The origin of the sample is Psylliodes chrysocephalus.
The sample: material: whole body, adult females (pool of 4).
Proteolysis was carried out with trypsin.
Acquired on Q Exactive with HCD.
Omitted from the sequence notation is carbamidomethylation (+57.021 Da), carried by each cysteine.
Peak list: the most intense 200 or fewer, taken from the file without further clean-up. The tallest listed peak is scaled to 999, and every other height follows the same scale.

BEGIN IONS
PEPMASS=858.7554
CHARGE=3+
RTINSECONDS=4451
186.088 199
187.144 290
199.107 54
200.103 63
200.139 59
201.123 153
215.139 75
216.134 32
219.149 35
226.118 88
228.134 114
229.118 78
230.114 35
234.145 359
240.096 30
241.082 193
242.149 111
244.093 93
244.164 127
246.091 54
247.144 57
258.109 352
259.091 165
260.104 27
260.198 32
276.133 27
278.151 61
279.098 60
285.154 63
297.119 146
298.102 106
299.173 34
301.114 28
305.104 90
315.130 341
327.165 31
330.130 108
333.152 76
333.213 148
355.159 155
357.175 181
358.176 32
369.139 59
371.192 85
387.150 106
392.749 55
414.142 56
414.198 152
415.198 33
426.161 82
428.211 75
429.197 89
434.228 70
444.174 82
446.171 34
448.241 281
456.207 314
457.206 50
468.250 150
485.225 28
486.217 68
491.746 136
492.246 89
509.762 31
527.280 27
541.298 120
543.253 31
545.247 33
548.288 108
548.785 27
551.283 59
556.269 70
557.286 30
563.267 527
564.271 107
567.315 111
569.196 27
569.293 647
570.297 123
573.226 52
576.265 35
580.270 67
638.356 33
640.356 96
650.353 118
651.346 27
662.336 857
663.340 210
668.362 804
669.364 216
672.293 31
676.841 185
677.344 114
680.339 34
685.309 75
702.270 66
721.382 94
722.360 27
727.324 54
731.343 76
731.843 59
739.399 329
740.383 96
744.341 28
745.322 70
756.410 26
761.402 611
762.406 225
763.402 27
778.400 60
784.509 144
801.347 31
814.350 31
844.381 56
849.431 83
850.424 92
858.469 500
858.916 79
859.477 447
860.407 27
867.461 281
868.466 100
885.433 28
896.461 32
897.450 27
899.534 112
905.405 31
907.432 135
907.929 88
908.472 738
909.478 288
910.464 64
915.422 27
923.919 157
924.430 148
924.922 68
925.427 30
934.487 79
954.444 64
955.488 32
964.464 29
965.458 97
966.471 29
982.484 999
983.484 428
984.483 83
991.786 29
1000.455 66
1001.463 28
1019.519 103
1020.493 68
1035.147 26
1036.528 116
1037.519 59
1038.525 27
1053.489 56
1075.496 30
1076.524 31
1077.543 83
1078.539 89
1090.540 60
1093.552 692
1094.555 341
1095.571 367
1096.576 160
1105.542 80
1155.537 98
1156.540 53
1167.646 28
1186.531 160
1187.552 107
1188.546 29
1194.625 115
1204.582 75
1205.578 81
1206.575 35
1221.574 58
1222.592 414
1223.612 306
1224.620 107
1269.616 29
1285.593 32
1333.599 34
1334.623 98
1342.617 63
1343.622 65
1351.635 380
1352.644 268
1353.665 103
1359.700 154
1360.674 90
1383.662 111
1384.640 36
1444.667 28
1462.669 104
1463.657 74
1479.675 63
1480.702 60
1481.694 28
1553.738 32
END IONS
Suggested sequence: TPQEIVAQDLQEEGQFVVDDVSK
Match confidence: 95%
Lower-ranked matches: none
Mods: none; Calculated monoisotopic mass: 2573.2497 Da; Protein match: Dynein light chain Tctex-type (PSYICH_LOCUS11708, A0A9P0D7E8); Position in protein: 4-26; Organism: Psylliodes chrysocephalus; Measured neutral mass: 2573.244 Da
Assignments:
ion	m/z
internal-GQ	186.088
b2	199.107
internal-AQ	200.103
internal-DL-CO	201.123
y2-H2O	216.134
internal-FV-CO	219.149
internal-PQ	226.118
internal-DL	229.118
internal-QE-CO	230.114
y2	234.145
internal-QE-H2O	240.096
internal-EE-H2O	241.082
internal-LQ	242.149
internal-QD	244.093
internal-FV	247.144
internal-QE	258.109
internal-EE	259.091
internal-QF	276.133
a3	299.173
internal-AQD	315.130
b3	327.165
internal-VDD	330.130
y3	333.213
internal-PQE	355.159
internal-QDL	357.175
internal-QDL isotope	358.176
internal-QEE-H2O	369.139
internal-QEI	371.192
internal-QEE	387.150
internal-VAQD	414.198
internal-VAQD isotope	415.198
a4	428.211
internal-VVDD	429.197
internal-QEEG	444.174
y4	448.241
b4	456.207
internal-DLQE	486.217
y9-H2O++	509.762
a5	541.298
b5-H2O	551.283
y5	563.267
y5 isotope	564.271
internal-PQEIV	567.315
b5	569.293
b5 isotope	570.297
b6-H2O	650.353
y6	662.336
y6 isotope	663.340
b6	668.362
b6 isotope	669.364
b7-H2O	721.382
y13-H2O++	731.343
y13-H2O++ isotope	731.843
b7	739.399
y7	761.402
y7 isotope	762.406
b8-NH3	850.424
b8	867.461
b8 isotope	868.466
y8	908.472
y8 isotope	909.478
b9-H2O	964.464
b9-NH3	965.458
b9	982.484
b9 isotope	983.484
b9 2nd isotope	984.483
y9	1036.528
y10-NH3	1076.524
b10-NH3	1078.539
y10	1093.552
y10 isotope	1094.555
b10	1095.571
b10 isotope	1096.576
y11-H2O	1204.582
y11-NH3	1205.578
y11-NH3 isotope	1206.575
y11	1222.592
y12-NH3	1334.623
y12	1351.635
y12 isotope	1352.644
y13-NH3	1462.669